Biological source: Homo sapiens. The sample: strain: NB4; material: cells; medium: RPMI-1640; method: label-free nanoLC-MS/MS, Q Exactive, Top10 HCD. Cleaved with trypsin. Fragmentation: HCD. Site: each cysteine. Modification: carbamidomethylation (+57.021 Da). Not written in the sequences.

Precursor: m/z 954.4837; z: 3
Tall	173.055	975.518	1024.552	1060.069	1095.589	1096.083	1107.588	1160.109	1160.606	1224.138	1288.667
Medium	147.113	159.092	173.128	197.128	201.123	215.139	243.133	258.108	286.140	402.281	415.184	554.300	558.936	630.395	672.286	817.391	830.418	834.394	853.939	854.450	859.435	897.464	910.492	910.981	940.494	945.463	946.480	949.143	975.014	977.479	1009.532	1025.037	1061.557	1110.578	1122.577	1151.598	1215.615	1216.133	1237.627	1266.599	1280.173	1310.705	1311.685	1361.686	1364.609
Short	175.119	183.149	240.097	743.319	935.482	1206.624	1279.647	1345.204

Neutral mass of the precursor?
The value is 2860.429 Da, the product of (m/z − 1.00728) and 3.

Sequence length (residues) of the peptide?
24 amino acid residues.

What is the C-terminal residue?
Lysine, i.e. K.

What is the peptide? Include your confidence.
[Carbamyl]-EIEQEAAVELSQLRDPQHDLDRVK
Confidence: 0.99

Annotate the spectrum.
- y1, 147.113
- b1, 173.055
- int(LS-CO), 173.128
- int(LS), 201.123
- int(IE-CO), 215.139
- int(EQ-H2O), 240.097
- int(IE), 243.133
- int(EQ), 258.108
- b2, 286.140
- y3, 402.281
- b3, 415.184
- y9 2+, 554.300
- y5, 630.395
- b5, 672.286
- b6, 743.319
- y15 2+, 910.492
- y16 2+, 975.014
- y16 2+ M+1, 975.518
- y17 2+, 1024.552
- y18 2+, 1060.069
- y19 2+, 1095.589
- y19 2+ M+1, 1096.083
- y9, 1107.588
- y20-NH3 2+, 1151.598
- y20 2+, 1160.109
- y20 2+ M+1, 1160.606
- y21-NH3 2+, 1215.615
- y21 2+, 1224.138
- y22-H2O 2+, 1279.647
- y22 2+, 1288.667
- y23 2+, 1345.204
- y11-NH3, 1361.686